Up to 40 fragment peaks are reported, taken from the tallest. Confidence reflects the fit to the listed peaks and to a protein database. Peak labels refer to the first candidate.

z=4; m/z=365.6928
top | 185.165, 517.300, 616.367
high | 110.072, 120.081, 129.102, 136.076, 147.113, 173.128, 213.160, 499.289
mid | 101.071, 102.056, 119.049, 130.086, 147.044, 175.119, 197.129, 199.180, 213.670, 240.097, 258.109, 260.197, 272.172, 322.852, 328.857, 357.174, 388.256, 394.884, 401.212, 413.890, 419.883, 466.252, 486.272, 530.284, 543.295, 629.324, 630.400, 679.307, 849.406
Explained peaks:
* 147.11 = y1
* 486.27 = y8^2+
* 543.30 = y9^2+
* 394.88 = y10^3+
* 413.89 = y11^3+
* 357.17 = b10^3+
* 129.10 = y1-18
* 130.09 = y1-17
* 110.07 = imm(H)
* 120.08 = imm(F)
* 136.08 = imm(Y)
Top hit: YGGPNHISRSPFK
Est. probability: 0.99
Also possible: none close
Modifications: none
Error: +3.6 ppm
Intensity explained: 27%
Cleavages seen: 6 of 12
Species: Mus musculus
Neutral mass: 1458.742 Da
Order not shown by the fragments: Y1-G2, H6-S10, P11-F12

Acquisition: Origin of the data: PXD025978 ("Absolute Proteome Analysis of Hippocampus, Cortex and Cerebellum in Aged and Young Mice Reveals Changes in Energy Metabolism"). The analysed material came from Mus musculus. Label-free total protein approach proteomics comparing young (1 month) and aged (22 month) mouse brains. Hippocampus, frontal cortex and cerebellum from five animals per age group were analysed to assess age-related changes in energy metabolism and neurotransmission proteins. Recorded for this sample: strain: C57BL/10J; extract: SDS lysate, MED FASP LysC and trypsin digest. Protease used: trypsin. Fragmentation: HCD; instrument: Q Exactive HF.